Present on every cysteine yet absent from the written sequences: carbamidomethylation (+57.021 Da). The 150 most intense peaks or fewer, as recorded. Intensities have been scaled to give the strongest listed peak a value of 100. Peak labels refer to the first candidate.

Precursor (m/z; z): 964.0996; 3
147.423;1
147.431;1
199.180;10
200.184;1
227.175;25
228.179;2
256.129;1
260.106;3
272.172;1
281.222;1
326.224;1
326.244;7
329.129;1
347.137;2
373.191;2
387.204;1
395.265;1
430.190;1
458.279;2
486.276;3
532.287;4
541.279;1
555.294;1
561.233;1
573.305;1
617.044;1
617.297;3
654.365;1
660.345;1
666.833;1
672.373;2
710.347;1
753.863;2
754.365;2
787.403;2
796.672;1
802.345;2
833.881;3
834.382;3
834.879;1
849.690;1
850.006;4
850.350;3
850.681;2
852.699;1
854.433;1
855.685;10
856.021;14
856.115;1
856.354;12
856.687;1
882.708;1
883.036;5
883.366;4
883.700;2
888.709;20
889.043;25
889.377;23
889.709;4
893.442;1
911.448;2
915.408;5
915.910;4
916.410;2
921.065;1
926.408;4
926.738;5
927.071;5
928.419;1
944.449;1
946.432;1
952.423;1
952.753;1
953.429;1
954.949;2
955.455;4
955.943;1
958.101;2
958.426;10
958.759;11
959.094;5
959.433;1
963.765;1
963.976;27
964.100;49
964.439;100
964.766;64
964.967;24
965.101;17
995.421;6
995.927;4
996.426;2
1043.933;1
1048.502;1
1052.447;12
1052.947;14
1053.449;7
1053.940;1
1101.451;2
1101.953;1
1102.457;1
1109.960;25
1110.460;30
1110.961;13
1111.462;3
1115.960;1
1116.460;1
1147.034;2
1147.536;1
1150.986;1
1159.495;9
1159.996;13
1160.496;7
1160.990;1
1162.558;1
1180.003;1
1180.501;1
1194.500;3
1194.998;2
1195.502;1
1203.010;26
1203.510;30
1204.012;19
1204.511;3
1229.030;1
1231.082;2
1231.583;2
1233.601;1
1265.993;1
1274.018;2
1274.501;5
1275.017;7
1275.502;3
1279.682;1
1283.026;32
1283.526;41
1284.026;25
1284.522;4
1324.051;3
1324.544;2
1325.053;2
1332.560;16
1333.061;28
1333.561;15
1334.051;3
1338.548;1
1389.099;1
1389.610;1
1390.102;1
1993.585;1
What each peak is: 964.439 precursor 3+ isotope; 964.766 precursor 3+ 2nd isotope; 964.100 precursor 3+; 1283.526 y22 2+ isotope; 1283.026 y22 2+; 1203.510 y21 2+ isotope; 1110.460 y19 2+ isotope; 1333.061 y23 2+ isotope; 1203.010 y21 2+; 889.043 y23 3+ isotope; 227.175 b2; 1284.026 y22 2+ 2nd isotope; 1109.960 y19 2+; 889.377 y23 3+ 2nd isotope; 888.709 y23 3+; 1204.012 y21 2+ 2nd isotope; 965.101 precursor 3+ 3rd isotope; 1332.560 y23 2+; 1333.561 y23 2+ 2nd isotope; 856.021 y22 3+ isotope; 1052.947 y18 2+ isotope; 1110.961 y19 2+ 2nd isotope; 1159.996 y20 2+ isotope; 1052.447 y18 2+; 856.354 y22 3+ 2nd isotope; 958.759 precursor-NH3 3+ isotope; 855.685 y22 3+; 199.180 a2; 958.426 precursor-NH3 3+; 1159.495 y20 2+; 1053.449 y18 2+ 2nd isotope; 1160.496 y20 2+ 2nd isotope; 326.244 b3; 995.421 y17 2+; 959.094 precursor-NH3 3+ 2nd isotope; 915.408 y16 2+; 927.071 y24 3+ 2nd isotope; 1274.501 y22-NH3 2+; 926.738 y24 3+ isotope; 995.927 y17 2+ isotope; 1284.522 y22 2+ 3rd isotope; 532.287 y4; 915.910 y16 2+ isotope; 926.408 y24 3+; 889.709 y23 3+ 3rd isotope; 833.881 y15 2+; 1334.051 y23 2+ 3rd isotope; 1194.500 y21-NH3 2+; 260.106 int. VC; 486.276 b4; 834.382 y15 2+ isotope; 1111.462 y19 2+ 3rd isotope; 617.297 y11 2+; 1324.051 y23-NH3 2+; 1204.511 y21 2+ 3rd isotope; 753.863 y14 2+; 911.448 y8; 958.101 precursor-H2O 3+; 228.179 b2 isotope; 754.365 y14 2+ isotope; 1194.998 y21-NH3 2+ isotope; 1324.544 y23-NH3 2+ isotope; 996.426 y17 2+ 2nd isotope; 916.410 y16 2+ 2nd isotope; 1101.451 y19-NH3 2+; 1325.053 y23-NH3 2+ 2nd isotope; 672.373 b6; 787.403 b7; 347.137 int. VCS; 1274.018 y22-H2O 2+; 458.279 a4; 373.191 int. LVC; 573.305 b5; 1101.953 y19-NH3 2+ isotope; 329.129 int. VCS-H2O; 1195.502 y21-NH3 2+ 2nd isotope; 1150.986 y20-NH3 2+; 1102.457 y19-NH3 2+ 2nd isotope; 654.365 b6-H2O; 856.687 y22 3+ 3rd isotope; 660.345 y5; 1160.990 y20 2+ 3rd isotope; 272.172 y2; 1043.933 y18-NH3 2+; 959.433 precursor-NH3 3+ 3rd isotope; 200.184 a2 isotope; 1389.099 y24 2+; 834.879 y15 2+ 2nd isotope; 1180.003 b21 2+; 1389.610 y24 2+ isotope; 854.433 y7; 1180.501 b21 2+ isotope; 1048.502 y9; 555.294 b5-H2O; 1162.558 y10; 1390.102 y24 2+ 2nd isotope; 666.833 y12 2+; 710.347 y13 2+
Suggested sequence: ILVCSVDNCYCSSVANHGGHQPYPR
Conf.: very strong
Not ruled out: n/a
Calculated mass: 2889.2745 Da | Explained intensity: 87% | Backbone bonds with an ion: 21 of 24

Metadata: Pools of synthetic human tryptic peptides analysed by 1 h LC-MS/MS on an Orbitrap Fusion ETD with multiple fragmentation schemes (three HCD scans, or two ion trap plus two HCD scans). Conditions of this sample: run type: standard. Fragment ions were generated by HCD. Material: synthetic peptides.